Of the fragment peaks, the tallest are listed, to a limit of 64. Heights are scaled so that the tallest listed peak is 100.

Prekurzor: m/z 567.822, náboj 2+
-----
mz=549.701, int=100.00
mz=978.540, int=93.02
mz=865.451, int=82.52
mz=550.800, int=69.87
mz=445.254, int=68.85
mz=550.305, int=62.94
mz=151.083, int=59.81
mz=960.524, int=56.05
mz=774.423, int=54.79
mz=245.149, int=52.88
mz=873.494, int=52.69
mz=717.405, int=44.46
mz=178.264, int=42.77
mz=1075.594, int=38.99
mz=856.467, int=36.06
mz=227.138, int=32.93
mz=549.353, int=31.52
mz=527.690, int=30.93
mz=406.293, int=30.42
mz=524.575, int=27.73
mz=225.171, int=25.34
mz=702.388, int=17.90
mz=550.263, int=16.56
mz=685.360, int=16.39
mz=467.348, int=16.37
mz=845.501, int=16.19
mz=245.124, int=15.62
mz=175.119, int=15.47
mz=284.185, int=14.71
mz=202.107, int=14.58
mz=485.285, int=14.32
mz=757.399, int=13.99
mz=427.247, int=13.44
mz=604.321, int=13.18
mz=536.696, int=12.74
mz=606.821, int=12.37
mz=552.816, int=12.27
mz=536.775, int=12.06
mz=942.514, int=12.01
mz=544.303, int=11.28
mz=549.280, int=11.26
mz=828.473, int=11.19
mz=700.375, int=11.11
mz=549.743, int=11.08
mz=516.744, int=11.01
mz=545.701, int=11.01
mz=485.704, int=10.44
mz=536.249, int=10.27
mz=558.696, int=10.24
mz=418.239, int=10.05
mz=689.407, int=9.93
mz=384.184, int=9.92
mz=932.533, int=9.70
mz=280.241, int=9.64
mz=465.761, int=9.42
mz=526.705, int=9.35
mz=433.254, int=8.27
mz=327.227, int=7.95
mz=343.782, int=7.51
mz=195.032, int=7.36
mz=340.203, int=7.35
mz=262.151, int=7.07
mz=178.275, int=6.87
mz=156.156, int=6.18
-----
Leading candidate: RIYNGIGVSR
Assignment confidence: 99%
Bonds covered: 8 of 9; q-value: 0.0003; Organism: Homo sapiens
Ion assignments:
mz,ion
175.12,y_1
245.12,y_2-NH3
262.15,y_2
418.24,y_4
433.25,b_3
604.32,b_5
685.36,y_7-NH3
689.41,a_6
700.38,b_6-NH3
702.39,y_7
717.41,b_6
757.40,b_7-NH3
774.42,b_7
845.50,a_8
856.47,b_8-NH3
865.45,y_8
873.49,b_8
932.53,a_9
942.51,b_9-H2O
960.52,b_9
978.54,y_9

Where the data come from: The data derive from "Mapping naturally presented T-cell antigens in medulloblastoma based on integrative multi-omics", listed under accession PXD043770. The sample material stems from Homo sapiens. The sample: material: brain tumor tissue; clinical group: medulloblastoma; extract: HLA class I immunoprecipitation (W6/32). Measurement was carried out with no protease digestion. MS2 spectra: CID, acquired on Orbitrap Fusion Lumos.